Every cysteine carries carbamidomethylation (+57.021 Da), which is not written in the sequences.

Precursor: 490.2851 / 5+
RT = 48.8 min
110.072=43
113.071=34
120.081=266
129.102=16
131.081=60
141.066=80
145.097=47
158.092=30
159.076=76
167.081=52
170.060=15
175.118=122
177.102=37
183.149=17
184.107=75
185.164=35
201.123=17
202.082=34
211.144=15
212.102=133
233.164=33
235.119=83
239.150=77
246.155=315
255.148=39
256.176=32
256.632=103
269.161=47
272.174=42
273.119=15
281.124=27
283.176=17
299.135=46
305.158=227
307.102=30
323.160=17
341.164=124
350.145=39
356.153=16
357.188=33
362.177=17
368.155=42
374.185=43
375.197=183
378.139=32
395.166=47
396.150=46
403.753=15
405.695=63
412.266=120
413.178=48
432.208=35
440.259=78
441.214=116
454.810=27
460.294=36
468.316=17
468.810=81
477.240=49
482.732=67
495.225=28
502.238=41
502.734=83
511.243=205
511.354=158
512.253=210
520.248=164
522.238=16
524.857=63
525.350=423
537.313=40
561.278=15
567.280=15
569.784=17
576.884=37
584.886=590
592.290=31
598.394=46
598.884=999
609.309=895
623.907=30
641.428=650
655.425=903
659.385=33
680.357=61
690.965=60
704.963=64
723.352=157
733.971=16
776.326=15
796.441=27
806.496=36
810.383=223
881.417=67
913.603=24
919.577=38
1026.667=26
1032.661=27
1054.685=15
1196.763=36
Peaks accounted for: 110.072: Imm-H; 120.081: b2-NH3++; 131.081: int(GT-CO); 141.066: int(GT-H2O); 158.092: y1-NH3; 159.076: int(GT); 175.118: y1; 184.107: int(NP-CO); 202.082: int(SN); 212.102: int(NP); 235.119: int(PH); 239.150: b2-NH3; 246.155: y2; 256.176: b2; 256.632: y4++; 269.161: b5-NH3++; 273.119: int(ASN); 281.124: int(SNP-H2O); 299.135: int(SNP); 305.158: y5++; 357.188: y3-H2O; 362.177: y6++; 375.197: y3; 403.753: b7-NH3++; 405.695: y7++; 412.266: b7++; 432.208: y8-H2O++; 441.214: y8++; 460.294: b8-NH3++; 468.810: b8++; 482.732: y9-H2O++; 495.225: y4-NH3; 511.243: y10-H2O++; 512.253: y4; 520.248: y10++; 525.350: b9++; 537.313: b5-NH3; 569.784: y11++; 598.884: b10++; 609.309: y5; 655.425: b11++; 704.963: b12++; 723.352: y6; 806.496: b7-NH3; 810.383: y7; 881.417: y8; 919.577: b8-NH3; 1032.661: b9-NH3; 1196.763: b10
Top candidate: VRGLQLRLLFLVGTASNPHEAR - very strong
Explained intensity: 70%
Bonds covered: 15 of 21
Source protein: N-acetyllactosaminide beta-1,3-N-acetylglucosaminyltransferase 3 (B3GNT3, Q9Y2A9)
Position in protein: 136-157

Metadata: The material is from Homo sapiens. enzyme=trypsin. Fragmentation by HCD.